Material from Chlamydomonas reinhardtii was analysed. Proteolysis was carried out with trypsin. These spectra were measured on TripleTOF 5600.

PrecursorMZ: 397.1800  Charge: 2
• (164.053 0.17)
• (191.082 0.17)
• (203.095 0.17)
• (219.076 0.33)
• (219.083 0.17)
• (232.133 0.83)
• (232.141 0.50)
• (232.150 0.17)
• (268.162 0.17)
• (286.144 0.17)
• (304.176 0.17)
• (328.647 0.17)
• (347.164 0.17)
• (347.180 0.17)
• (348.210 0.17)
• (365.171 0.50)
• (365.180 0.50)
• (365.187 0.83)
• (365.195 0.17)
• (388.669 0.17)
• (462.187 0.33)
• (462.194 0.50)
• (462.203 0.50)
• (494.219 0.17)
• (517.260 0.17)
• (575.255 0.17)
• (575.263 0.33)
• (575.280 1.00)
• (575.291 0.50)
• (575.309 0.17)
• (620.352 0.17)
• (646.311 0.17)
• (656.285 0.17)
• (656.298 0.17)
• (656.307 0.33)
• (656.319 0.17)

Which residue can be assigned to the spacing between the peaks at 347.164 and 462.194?
The spacing comes out at 115.030. That corresponds to aspartate (D), residue mass 115.027.

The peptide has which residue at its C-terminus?
Arginine, R.

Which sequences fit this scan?
- M[Oxidation]ALDDGR (confidence 98%)

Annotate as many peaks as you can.
y2 (232.14), y3 (347.16), y4 (462.19), y5 (575.28), y6 (646.31), b2 (219.08), a2 (191.08), p-CH4SO++ (365.18), p-NH3++ (388.67)